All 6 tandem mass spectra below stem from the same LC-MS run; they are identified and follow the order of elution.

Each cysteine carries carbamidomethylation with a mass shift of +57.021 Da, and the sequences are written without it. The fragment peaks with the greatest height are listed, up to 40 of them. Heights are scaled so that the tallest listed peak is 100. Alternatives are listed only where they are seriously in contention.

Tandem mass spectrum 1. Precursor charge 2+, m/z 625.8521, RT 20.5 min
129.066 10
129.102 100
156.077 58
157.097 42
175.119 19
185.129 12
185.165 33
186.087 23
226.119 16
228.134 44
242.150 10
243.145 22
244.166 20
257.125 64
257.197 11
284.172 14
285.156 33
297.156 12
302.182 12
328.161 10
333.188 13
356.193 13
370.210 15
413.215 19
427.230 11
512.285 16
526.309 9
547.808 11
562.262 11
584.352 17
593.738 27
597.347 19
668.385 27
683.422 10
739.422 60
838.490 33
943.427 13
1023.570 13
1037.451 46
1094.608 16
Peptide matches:
  (carb)-IAGQVAAANKKH (confidence 0.99)
Modifications: carbamylation on the N-terminus
Explained intensity: 72%
Backbone bonds with an ion: 10 of 11
Taxon: Homo sapiens
Explained peaks:
129.066  internal AG
129.102  a1+
156.077  y1+
157.097  b1+
186.087  internal GQ
228.134  b2+
242.150  internal VAA
243.145  internal NK
257.125  internal AGQ
257.197  internal KK
284.172  y2+
285.156  b3+
328.161  internal AAAN
356.193  internal AGQV
370.210  internal QVAA
413.215  b4+
512.285  b5+
526.309  y4+
547.808  y11++
597.347  y5+
668.385  y6+
739.422  y7+
838.490  y8+
1023.570  y10+
1094.608  y11+

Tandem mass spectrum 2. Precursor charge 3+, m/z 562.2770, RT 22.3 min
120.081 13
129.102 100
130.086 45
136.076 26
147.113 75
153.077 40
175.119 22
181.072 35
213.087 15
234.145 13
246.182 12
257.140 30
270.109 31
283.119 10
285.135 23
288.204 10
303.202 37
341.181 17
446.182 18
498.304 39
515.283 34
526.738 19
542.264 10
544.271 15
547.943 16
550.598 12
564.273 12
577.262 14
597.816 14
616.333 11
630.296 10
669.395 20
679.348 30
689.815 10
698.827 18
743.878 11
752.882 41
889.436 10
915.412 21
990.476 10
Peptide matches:
  (carb)-HFYGRVEHTPDGVK (confidence 0.99)
Modifications: carbamylation on the N-terminus
Explained intensity: 66%
Backbone bonds with an ion: 8 of 13
Taxon: Homo sapiens
Explained peaks:
120.081  immonium F
129.102  y1-H2O+
130.086  y1-NH3+
136.076  immonium Y
147.113  y1+
153.077  a1+
181.072  b1+
213.087  internal PD
246.182  y2+
270.109  internal PDG
303.202  y3+
515.283  y5+
526.738  b8-NH3++
577.262  b9-NH3++
597.816  y11++
616.333  y6+
679.348  y12++
743.878  y13-H2O++
752.882  y13++
915.412  b7-NH3+

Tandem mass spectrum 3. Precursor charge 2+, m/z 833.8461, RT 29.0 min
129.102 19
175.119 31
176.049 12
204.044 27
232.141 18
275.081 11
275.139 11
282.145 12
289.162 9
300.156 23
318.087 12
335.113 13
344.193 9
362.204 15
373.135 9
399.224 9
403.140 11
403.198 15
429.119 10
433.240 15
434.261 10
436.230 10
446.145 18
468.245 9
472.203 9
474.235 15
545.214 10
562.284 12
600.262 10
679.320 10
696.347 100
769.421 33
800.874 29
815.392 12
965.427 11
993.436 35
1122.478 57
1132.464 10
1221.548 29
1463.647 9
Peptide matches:
  (carb)-CNQVECHPYFNR (confidence 0.99)
Modifications: carbamylation on the N-terminus
Explained intensity: 52%
Backbone bonds with an ion: 9 of 11
Taxon: Homo sapiens
Explained peaks:
175.119  y1+
176.049  a1+
204.044  b1+
289.162  y2+
318.087  b2+
429.119  b3-NH3+
436.230  y3+
446.145  b3+
545.214  b4+
679.320  y5-NH3+
696.347  y5+
993.436  y7+
1122.478  y8+
1221.548  y9+
1463.647  y11+

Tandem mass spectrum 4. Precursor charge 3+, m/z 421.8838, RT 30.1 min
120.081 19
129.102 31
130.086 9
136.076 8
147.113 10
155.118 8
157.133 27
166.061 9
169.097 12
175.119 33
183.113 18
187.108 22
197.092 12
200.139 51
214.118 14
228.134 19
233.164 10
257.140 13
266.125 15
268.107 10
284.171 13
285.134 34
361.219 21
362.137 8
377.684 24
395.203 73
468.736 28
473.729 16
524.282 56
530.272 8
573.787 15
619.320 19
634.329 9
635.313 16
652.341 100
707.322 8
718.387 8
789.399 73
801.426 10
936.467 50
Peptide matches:
  VNIFHQYSVR with an M+1 precursor (confidence 0.85)
Modifications: none
Explained intensity: 74%
Backbone bonds with an ion: 7 of 9
Taxon: Homo sapiens
Explained peaks:
120.081  immonium F
136.076  immonium Y
169.097  internal SV-H2O
175.119  y1+
187.108  internal SV
197.092  b2-NH3+
200.139  internal NI-CO
214.118  b2+
228.134  internal NI
257.140  internal FH-CO
266.125  internal HQ
285.134  internal FH
361.219  y3+
395.203  y6++
468.736  y7++
524.282  y4+
573.787  y9-NH3++
634.329  y5-H2O+
635.313  y5-NH3+
652.341  y5+
789.399  y6+
936.467  y7+

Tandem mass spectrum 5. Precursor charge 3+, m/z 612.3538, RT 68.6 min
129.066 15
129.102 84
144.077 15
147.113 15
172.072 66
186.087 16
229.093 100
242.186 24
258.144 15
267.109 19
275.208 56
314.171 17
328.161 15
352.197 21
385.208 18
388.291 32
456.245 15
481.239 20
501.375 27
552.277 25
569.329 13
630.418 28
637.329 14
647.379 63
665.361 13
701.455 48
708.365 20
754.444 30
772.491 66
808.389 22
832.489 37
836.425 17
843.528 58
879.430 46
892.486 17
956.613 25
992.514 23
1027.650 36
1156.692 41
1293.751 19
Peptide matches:
  (carb)-GAGVTLHEALAAAELLKK (confidence 0.99)
Modifications: carbamylation on the N-terminus
Explained intensity: 88%
Backbone bonds with an ion: 15 of 17
Taxon: Homo sapiens
Explained peaks:
129.066  internal AG
129.102  y1-H2O+
144.077  a2+
147.113  y1+
172.072  b2+
229.093  b3+
242.186  internal LK
258.144  internal GVT
267.109  internal HE
275.208  y2+
314.171  internal EAL
328.161  b4+
352.197  internal TLH
385.208  internal EALA
388.291  y3+
481.239  internal TLHE
501.375  y4+
630.418  y5+
647.379  y12++
701.455  y6+
754.444  y14++
772.491  y7+
808.389  b8+
832.489  y16++
843.528  y8+
879.430  b9+
956.613  y9+
992.514  b10+
1027.650  y10+
1156.692  y11+
1293.751  y12+

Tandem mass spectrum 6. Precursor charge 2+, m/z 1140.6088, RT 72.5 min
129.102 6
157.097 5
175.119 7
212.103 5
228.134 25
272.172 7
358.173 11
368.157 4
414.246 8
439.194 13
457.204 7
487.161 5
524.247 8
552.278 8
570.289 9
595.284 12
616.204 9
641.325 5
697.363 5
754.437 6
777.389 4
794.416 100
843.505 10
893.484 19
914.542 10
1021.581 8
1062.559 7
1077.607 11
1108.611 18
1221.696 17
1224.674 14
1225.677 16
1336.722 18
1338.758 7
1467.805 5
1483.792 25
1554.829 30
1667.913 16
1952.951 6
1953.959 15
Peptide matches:
  (carb)-LSGGPSALAFDLSKVPGPEAAPR (confidence 0.99)
Modifications: carbamylation on the N-terminus
Explained intensity: 65%
Backbone bonds with an ion: 15 of 22
Taxon: Homo sapiens
Explained peaks:
129.102  a1+
157.097  b1+
175.119  y1+
212.103  internal GGP
272.172  y2+
358.173  b4+
414.246  y4+
524.247  b6-H2O+
595.284  b7-H2O+
697.363  y7+
777.389  y8-NH3+
794.416  y8+
893.484  y9+
1021.581  y10+
1062.559  y22++
1108.611  y11+
1221.696  y12+
1336.722  y13+
1483.792  y14+
1554.829  y15+
1667.913  y16+

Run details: Biological source: Homo sapiens. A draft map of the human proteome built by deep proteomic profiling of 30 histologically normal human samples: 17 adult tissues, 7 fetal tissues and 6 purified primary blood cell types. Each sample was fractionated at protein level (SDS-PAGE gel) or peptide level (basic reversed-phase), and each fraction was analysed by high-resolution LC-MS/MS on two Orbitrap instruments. Recorded for this sample: clinical group: histologically normal; time: adult; material: natural killer cells; extract: basic reversed-phase peptide fractionation; method: basic reversed-phase fractionation, LTQ Orbitrap Elite; fraction: 24. Fragment ions were generated by HCD.